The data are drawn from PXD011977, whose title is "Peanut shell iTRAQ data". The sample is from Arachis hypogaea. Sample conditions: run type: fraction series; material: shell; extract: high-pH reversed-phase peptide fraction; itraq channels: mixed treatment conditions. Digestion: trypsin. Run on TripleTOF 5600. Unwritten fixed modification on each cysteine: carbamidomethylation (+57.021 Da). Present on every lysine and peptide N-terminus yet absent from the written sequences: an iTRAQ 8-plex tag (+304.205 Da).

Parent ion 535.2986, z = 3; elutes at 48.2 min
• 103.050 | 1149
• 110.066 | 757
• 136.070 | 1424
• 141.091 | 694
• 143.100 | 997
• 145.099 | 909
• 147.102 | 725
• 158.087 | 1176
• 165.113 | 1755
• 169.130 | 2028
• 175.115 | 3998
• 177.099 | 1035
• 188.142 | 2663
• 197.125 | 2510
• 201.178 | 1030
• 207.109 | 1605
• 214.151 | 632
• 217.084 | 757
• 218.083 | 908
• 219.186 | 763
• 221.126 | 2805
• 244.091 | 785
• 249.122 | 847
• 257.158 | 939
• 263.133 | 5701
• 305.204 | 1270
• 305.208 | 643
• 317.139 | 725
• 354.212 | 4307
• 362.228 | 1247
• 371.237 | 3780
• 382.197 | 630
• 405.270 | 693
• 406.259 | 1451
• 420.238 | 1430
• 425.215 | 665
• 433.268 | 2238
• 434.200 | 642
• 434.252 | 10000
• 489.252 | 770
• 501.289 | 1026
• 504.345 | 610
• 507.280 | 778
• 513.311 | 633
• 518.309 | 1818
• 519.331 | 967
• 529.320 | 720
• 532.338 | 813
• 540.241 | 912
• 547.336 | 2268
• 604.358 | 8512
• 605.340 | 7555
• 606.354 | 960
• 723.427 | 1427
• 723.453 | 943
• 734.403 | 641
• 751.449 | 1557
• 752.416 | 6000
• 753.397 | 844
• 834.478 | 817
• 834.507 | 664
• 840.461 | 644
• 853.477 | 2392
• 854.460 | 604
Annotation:
* 371.237 = y3 +PVR
* 518.309 = y4 +F
* 605.340 = y5 +S
* 752.416 = y6 +F
* 434.252 = b1 +E
* 547.336 = b2 +L
* 604.358 = b3 +G
* 257.158 = y2-NH3
* 354.212 = y3-NH3
* 501.289 = y4-NH3
* 734.403 = y6-H2O
* 529.320 = b2-H2O
* 834.478 = b5-H2O
* 406.259 = a1
* 221.126 = int(FT-CO)
* 249.122 = int(FT)
Leading candidate: ELGFTFSFPVR
Reliability: tentative, 60%
Close rivals: EIGFTFSFPVR, doubtful, 35%
Leucine and isoleucine cannot be told apart here.